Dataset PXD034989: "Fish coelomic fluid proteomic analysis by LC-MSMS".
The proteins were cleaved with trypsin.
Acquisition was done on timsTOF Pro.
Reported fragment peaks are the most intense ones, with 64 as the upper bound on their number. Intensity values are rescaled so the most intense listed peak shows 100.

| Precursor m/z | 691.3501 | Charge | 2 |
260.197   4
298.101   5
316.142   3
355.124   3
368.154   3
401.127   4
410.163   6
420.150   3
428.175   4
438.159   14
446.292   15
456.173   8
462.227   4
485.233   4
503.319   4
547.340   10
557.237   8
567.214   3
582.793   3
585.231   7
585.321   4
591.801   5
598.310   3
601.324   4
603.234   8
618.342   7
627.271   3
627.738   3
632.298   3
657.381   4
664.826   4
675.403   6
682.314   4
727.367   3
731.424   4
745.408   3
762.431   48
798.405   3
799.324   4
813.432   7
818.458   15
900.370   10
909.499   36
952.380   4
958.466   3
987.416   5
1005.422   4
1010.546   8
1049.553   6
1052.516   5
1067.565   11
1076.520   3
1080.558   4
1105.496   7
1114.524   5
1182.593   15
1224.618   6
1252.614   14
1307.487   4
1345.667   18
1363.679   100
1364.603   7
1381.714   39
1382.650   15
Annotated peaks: 762.431 = y(7); 909.499 = y(8); 1182.593 = y(11); 446.292 = y(4); 1067.565 = y(10); 547.340 = y(5); 456.173 = b(5)-NH3; 603.234 = b(6)-NH3; 1010.546 = y(9); 675.403 = y(6); 1049.553 = y(10)-H2O; 298.101 = b(3)-NH3; 591.801 = y(11) 2+; 260.197 = y(2); 1005.422 = b(10)-H2O; 582.793 = y(11)-H2O 2+; 745.408 = y(7)-NH3; 355.124 = b(4)-NH3
Candidate sequences:
#1 QADGTFSQTSVLK (confident, 99%)
Formula: C59H96N16O22 | Share of listed intensity explained: 33% | Bond coverage: 9 of 12